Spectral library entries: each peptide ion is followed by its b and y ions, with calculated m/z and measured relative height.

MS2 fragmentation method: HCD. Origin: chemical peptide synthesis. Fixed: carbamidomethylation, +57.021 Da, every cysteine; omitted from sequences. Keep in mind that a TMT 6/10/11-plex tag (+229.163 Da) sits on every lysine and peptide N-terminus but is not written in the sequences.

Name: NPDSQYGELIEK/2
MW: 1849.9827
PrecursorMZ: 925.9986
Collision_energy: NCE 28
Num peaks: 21
344.213 100 b1
376.276 49 y1
441.266 5 b2
505.318 41 y2
556.293 74 b3
618.402 18 y3
643.325 10 b4
731.486 21 y4
754.396 22 y11^2+
771.383 21 b5
860.529 5 y5
934.447 16 b6
991.468 5 b7
1080.614 20 y7
1120.511 15 b8
1208.672 4 y8
1233.595 11 b9
1295.704 36 y9
1346.679 11 b10
1475.722 9 b11
1507.784 28 y11

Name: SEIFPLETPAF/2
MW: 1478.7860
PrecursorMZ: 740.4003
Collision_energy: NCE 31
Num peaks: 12
166.086 7 y1
237.123 10 y2
317.202 2 b1
334.176 53 y3
435.224 10 y4
446.245 13 b2
559.329 31 b3
706.397 100 b4
803.450 6 b5
916.534 28 b6
1045.577 49 b7
1146.624 38 b8

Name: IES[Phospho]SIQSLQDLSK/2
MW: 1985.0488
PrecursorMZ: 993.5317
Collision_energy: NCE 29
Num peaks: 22
343.254 41 b1
376.276 44 y1
463.308 46 y2
472.297 50 b2
576.392 100 y3
639.295 4 b3
691.419 29 y4
726.327 2 b4
819.477 33 y5
839.411 22 b5
932.561 20 y6
967.470 29 b6
1019.593 47 y7
1054.502 3 b7
1147.652 33 y8
1260.736 11 y9
1295.645 5 b9
1347.768 35 y10
1410.672 19 b10
1514.766 8 y11
1523.756 6 b11
1643.809 3 y12

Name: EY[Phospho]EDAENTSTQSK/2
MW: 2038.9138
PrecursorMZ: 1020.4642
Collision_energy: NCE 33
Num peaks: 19
359.213 32 b1
376.276 43 y1
463.308 46 y2
591.366 32 y3
602.242 14 b2
692.414 25 y4
731.285 24 b3
779.446 28 y5
846.312 100 b4
880.494 25 y6
917.349 16 b5
994.537 43 y7
1046.392 32 b6
1123.579 16 y8
1160.435 19 b7
1194.616 65 y9
1261.482 6 b8
1309.643 17 y10
1438.686 10 y11

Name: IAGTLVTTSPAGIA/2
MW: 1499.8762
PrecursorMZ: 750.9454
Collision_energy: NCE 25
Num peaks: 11
203.139 4 y2
260.160 5 y3
343.254 7 b1
428.250 64 y5
685.445 17 b5
784.513 64 b6
885.561 33 b7
986.608 31 b8
1073.640 100 b9
1241.730 7 b11
1298.752 24 b12

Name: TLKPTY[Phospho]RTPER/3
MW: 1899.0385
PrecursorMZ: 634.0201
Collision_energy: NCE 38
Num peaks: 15
175.119 100 y1
304.162 2 y2
331.218 16 b1
401.214 31 y3
401.284 68 b3^2+
444.302 15 b2
500.334 3 b5^2+
502.262 8 y4
550.250 9 y8^2+
699.899 12 b7^2+
728.879 12 y9^2+
750.423 5 b8^2+
785.421 13 y10^2+
863.471 70 b10^2+
1099.493 18 y8

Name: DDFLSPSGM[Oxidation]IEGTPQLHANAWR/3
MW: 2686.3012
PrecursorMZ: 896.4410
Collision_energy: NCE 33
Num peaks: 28
175.119 15 y1
345.197 5 b1
361.198 6 y2
377.691 7 y6^2+
432.235 6 y3
434.233 5 y7^2+
460.224 18 b2
546.278 15 y4
546.789 62 y9^2+
597.312 5 y10^2+
607.292 18 b3
617.315 31 y5
625.823 6 y11^2+
690.344 8 y12^2+
720.377 47 b4
746.886 3 y13^2+
754.374 34 y6
807.409 100 b5
867.458 20 y7
991.493 9 b7
995.517 7 y8
1048.515 20 b8
1092.570 72 y9
1193.617 3 y10
1195.550 17 b9
1250.639 23 y11
1379.682 16 y12
1492.766 3 y13